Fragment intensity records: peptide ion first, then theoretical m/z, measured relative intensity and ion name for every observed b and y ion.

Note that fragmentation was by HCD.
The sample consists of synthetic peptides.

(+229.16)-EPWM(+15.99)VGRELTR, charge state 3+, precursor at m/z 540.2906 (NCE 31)
175.1190 = 100 "y1"
359.2128 = 100 "b1"
518.2933 = 25 "y4"
630.8295 = 50 "y10^2"
642.3448 = 50 "b3"
722.8765 = 50 "b10^2"

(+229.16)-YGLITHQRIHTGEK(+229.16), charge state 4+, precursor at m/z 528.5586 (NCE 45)
253.1628 = 3 "y2^2"
376.2757 = 45 "y1"
393.2336 = 20 "b1"
400.2346 = 3 "b8^3"
400.7268 = 2 "y5^2"
450.2550 = 83 "b2"
457.7685 = 2 "b6^2"
505.3183 = 10 "y2"
521.7978 = 2 "b7^2"
562.3398 = 47 "y3"
563.3391 = 100 "b3"
579.3196 = 2 "b13^3"
599.3487 = 13 "y8^2"
599.8483 = 18 "b8^2"
663.3875 = 21 "y4"
667.8782 = 10 "y9^2"
676.4232 = 22 "b4"
718.4020 = 8 "y10^2"
777.4708 = 12 "b5"
800.4464 = 9 "y5"
913.5305 = 5 "y6"
914.5297 = 6 "b6"

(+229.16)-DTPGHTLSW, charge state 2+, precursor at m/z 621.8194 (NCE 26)
205.0972 = 9 "y1"
292.1292 = 18 "y2"
345.1971 = 4 "b1"
369.1926 = 28 "b5^2"
405.2133 = 5 "y3"
419.7165 = 100 "b6^2"
446.2448 = 10 "b2"
476.2585 = 43 "b7^2"
506.2609 = 5 "y4"
519.7745 = 84 "b8^2"
600.3190 = 20 "b4"
737.3780 = 29 "b5"
838.4257 = 13 "b6"
951.5097 = 8 "b7"

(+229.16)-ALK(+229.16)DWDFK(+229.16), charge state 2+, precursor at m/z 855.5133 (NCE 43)
301.2073 = 79 "b1"
376.2757 = 44 "y1"
414.2914 = 38 "b2"
443.7917 = 11 "b4^2"
523.3442 = 100 "y2"
594.3448 = 14 "b6^2"
638.3711 = 16 "y3"
648.8713 = 3 "y6^2"
705.4133 = 2 "y7^2"
771.5493 = 19 "b3"
824.4504 = 28 "y4"
886.5762 = 51 "b4"
939.4774 = 9 "y5"
1072.6555 = 3 "b5"
1187.6825 = 18 "b6"
1334.7509 = 3 "b7"

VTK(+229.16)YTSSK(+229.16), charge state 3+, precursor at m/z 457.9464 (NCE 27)
201.1234 = 12 "b2"
376.2757 = 11 "y1"
411.7498 = 15 "b5^2"
463.3078 = 35 "y2"
550.3398 = 100 "y3"
558.3813 = 34 "b3"
586.3580 = 36 "y6^2"
636.8818 = 15 "y7^2"
651.3875 = 33 "y4"
814.4508 = 7 "y5"

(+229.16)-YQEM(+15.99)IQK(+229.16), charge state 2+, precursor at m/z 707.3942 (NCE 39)
376.2757 = 86 "y1"
393.2336 = 100 "b1"
504.3343 = 75 "y2"
521.2921 = 71 "b2"
617.4184 = 37 "y3"
650.3347 = 80 "b3"
764.4538 = 4 "y4"
797.3701 = 9 "b4"
893.4964 = 3 "y5"
910.4542 = 3 "b5"
1021.5549 = 4 "y6"
1038.5127 = 3 "b6"

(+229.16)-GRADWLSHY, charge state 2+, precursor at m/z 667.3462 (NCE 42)
182.0812 = 2 "y1"
287.1917 = 5 "b1"
315.1821 = 100 "b4^2"
319.1401 = 32 "y2"
406.1721 = 7 "y3"
408.2217 = 15 "b5^2"
443.2928 = 11 "b2"
464.7637 = 6 "b6^2"
508.2798 = 5 "b7^2"
514.3299 = 9 "b3"
576.8092 = 1 "b8^2"
629.3568 = 86 "b4"
815.4362 = 20 "b5"
928.5202 = 10 "b6"
1015.5522 = 6 "b7"

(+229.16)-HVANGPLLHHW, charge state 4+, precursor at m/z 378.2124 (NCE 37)
184.1182 = 9 "b1^2"
205.0972 = 4 "y1"
233.6524 = 10 "b2^2"
269.1710 = 16 "b3^2"
326.1924 = 20 "b4^2"
342.1561 = 40 "y2"
354.7032 = 52 "b5^2"
367.2291 = 100 "b1"
403.2296 = 7 "b6^2"
466.2975 = 28 "b2"
479.2150 = 8 "y3"
537.3347 = 15 "b3"
592.2991 = 5 "y4"
651.3776 = 6 "b4"
705.3831 = 4 "y5"
708.3990 = 22 "b5"
859.4573 = 2 "y7"
918.5359 = 3 "b7"

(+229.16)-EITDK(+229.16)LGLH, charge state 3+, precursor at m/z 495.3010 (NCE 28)
156.0768 = 76 "y1"
269.1608 = 7 "y2"
326.1823 = 4 "y3"
359.2128 = 3 "b1"
398.7657 = 5 "y5^2"
439.2664 = 2 "y4"
456.2792 = 2 "y6^2"
472.2969 = 3 "b2"
523.3184 = 17 "b5^2"
573.3445 = 2 "b3"
579.8604 = 14 "b6^2"
608.3711 = 68 "b7^2"
664.9131 = 100 "b8^2"
688.3715 = 12 "b4"

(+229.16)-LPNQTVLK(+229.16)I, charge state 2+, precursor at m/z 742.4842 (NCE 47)
343.2543 = 100 "b1"
440.3070 = 4 "b2"
489.3598 = 52 "y2"
554.3500 = 8 "b3"
602.4438 = 28 "y3"
682.4086 = 9 "b4"
701.5123 = 11 "y4"
783.4562 = 10 "b5"
802.5599 = 6 "y5"
882.5247 = 4 "b6"
930.6185 = 2 "y6"
995.6087 = 1 "b7"
1044.6615 = 2 "y7"
1141.7142 = 4 "y8"

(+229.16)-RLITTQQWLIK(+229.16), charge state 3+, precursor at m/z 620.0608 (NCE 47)
193.6393 = 10 "b1^2"
250.1813 = 3 "b2^2"
306.7234 = 3 "b3^2"
357.2472 = 3 "b4^2"
376.2757 = 100 "y1"
386.2713 = 18 "b1"
394.7652 = 2 "y4^2"
407.7710 = 3 "b5^2"
471.8003 = 18 "b6^2"
489.3598 = 73 "y2"
499.3554 = 7 "b2"
535.8296 = 15 "b7^2"
602.4438 = 34 "y3"
612.4395 = 4 "b3"
713.4871 = 3 "b4"
788.5232 = 8 "y4"
814.5348 = 8 "b5"
942.5934 = 11 "b6"
1070.6520 = 6 "b7"

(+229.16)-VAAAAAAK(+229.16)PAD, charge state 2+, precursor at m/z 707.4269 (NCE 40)
205.0819 = 1 "y2"
302.1347 = 23 "y3"
329.2386 = 100 "b1"
400.2757 = 76 "b2"
471.3128 = 69 "b3"
542.3500 = 68 "b4"
556.8632 = 95 "b8^2"
605.3896 = 4 "b9^2"
613.3871 = 67 "b5"
640.9082 = 13 "b10^2"
659.3926 = 30 "y4"
684.4242 = 61 "b6"
730.4297 = 18 "y5"
755.4613 = 41 "b7"
801.4668 = 16 "y6"
872.5039 = 14 "y7"
943.5410 = 11 "y8"
1014.5781 = 7 "y9"
1085.6152 = 12 "y10"
1112.7192 = 2 "b8"

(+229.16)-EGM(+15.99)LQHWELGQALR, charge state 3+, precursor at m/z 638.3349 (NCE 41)
175.1190 = 59 "y1"
288.2030 = 7 "y2"
359.2128 = 17 "b1"
416.2343 = 53 "b2"
487.2987 = 7 "y4"
544.3202 = 49 "y5"
555.2961 = 8 "y9^2"
563.2697 = 79 "b3"
564.2789 = 19 "b7^2"
628.8002 = 6 "b8^2"
657.4042 = 81 "y6"
676.3537 = 30 "b4"
713.8530 = 2 "b10^2"
786.4468 = 99 "y7"
804.4123 = 39 "b5"
941.4712 = 4 "b6"
972.5261 = 100 "y8"
1109.5851 = 22 "y9"
1237.6437 = 2 "y10"

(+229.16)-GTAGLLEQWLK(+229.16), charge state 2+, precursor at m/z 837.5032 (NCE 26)
287.1917 = 17 "b1"
376.2757 = 100 "y1"
388.2393 = 15 "b2"
459.2765 = 33 "b3"
489.3598 = 32 "y2"
629.3820 = 37 "b5"
675.4391 = 33 "y3"
742.4661 = 37 "b6"
803.4977 = 54 "y4"
871.5087 = 64 "b7"
932.5403 = 43 "y5"
1045.6244 = 34 "y6"
1185.6465 = 21 "b9"
1215.7299 = 30 "y8"
1286.7670 = 13 "y9"
1298.7306 = 47 "b10"
1387.8147 = 11 "y10"